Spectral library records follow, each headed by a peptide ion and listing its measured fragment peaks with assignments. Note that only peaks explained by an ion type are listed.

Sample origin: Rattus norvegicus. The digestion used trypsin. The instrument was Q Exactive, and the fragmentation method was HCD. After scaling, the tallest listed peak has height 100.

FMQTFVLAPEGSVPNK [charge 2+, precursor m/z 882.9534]
159.1133   7 = internal SV-CO
187.1082   7 = internal SV
212.1029   28 = internal PN
227.1030   8 = internal PE
230.1132   17 = internal QT
247.1433   7 = internal FV
249.1226   13 = internal TF
251.1212   25 = a2
260.1055   9 = internal MQ
261.1567   8 = y2
279.1160   11 = b2
284.1229   17 = internal PEG
340.1986   9 = y3-H2O
341.1829   8 = y3-NH3
343.1447   8 = internal MQT-H2O
348.1906   12 = internal TFV
358.2083   100 = y3
361.1541   7 = internal MQT
371.1548   7 = internal PEGS
377.1829   7 = internal QTF
407.1748   15 = b3
457.2763   12 = y4
470.2227   14 = internal PEGSV
490.2098   11 = b4-H2O
508.2243   8 = b4
601.3333   17 = y6
637.2778   6 = b5-H2O
655.2912   6 = b5
809.4169   6 = y15++
827.4257   86 = y8
898.4622   53 = y9
1011.5443   49 = y10
1110.6178   29 = y11
1257.6876   14 = y12
1358.7330   11 = y13
Confidence in the match: almost certain

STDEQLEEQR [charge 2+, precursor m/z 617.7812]
161.0918   27 = a2
171.0761   32 = b2-H2O
175.1187   25 = y1
189.0864   30 = b2
199.0704   3 = internal TD-H2O
217.0808   21 = internal TD
240.0974   10 = internal EQ-H2O
245.0760   33 = internal DE
258.1082   4 = internal EQ
286.1022   32 = b3-H2O
286.1510   8 = y2-NH3
303.1763   46 = y2
304.1131   21 = b3
355.1230   4 = internal DEQ-H2O
373.1353   16 = internal DEQ
392.7024   2 = y6-H2O++
405.1614   4 = a4
414.2075   4 = y3-H2O
415.1446   12 = b4-H2O
432.2191   42 = y3
433.1557   16 = b4
474.1794   2 = internal TDEQ
486.2183   2 = internal DEQL
514.7390   3 = y8-H2O++
561.2627   90 = y4
674.3425   100 = y5
784.3929   12 = y6-H2O
785.3815   32 = y6-NH3
802.4036   73 = y6
913.4276   15 = y7-H2O
914.4166   8 = y7-NH3
931.4421   41 = y7
1029.4504   14 = y8-NH3
1046.4702   79 = y8
Confidence in the match: almost certain